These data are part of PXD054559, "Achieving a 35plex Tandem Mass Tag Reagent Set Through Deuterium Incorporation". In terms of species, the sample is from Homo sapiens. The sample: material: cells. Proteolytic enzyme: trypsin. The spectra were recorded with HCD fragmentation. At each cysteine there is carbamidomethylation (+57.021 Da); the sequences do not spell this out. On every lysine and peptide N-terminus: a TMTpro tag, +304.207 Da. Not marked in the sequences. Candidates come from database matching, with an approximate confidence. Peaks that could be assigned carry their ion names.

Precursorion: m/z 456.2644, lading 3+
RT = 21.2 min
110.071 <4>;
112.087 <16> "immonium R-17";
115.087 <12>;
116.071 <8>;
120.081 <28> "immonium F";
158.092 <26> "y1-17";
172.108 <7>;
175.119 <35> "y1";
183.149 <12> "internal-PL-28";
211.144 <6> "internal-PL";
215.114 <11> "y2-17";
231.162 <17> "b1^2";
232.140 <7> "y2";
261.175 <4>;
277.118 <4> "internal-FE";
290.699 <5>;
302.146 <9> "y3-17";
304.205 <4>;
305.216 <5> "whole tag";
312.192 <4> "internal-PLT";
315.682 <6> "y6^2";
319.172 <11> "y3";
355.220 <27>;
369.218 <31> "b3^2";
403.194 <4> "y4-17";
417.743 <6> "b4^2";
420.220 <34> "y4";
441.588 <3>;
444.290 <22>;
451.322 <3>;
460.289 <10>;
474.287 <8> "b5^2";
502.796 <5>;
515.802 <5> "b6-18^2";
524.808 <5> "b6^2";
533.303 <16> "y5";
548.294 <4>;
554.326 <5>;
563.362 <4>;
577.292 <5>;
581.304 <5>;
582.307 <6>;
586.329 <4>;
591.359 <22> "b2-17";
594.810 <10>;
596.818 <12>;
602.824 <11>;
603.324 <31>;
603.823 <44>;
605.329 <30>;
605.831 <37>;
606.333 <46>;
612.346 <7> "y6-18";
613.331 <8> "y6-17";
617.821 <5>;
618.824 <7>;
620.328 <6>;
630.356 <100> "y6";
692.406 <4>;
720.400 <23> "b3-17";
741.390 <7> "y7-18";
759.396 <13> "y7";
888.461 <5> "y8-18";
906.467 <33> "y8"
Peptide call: RFEPLTSGR
Chance of being right: 0.99
PTMs: only the fixed ones | Molecular formula: C54[13C]7H100N16[15N]2O17 | Theoretical neutral mass: 1365.7689 Da | Share of listed intensity explained: 57% | Cleavages seen: 8 of 8 | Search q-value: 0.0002 | Protein's organism: Homo sapiens | Measured neutral mass: 1365.771 Da | Stretches of unproven order: none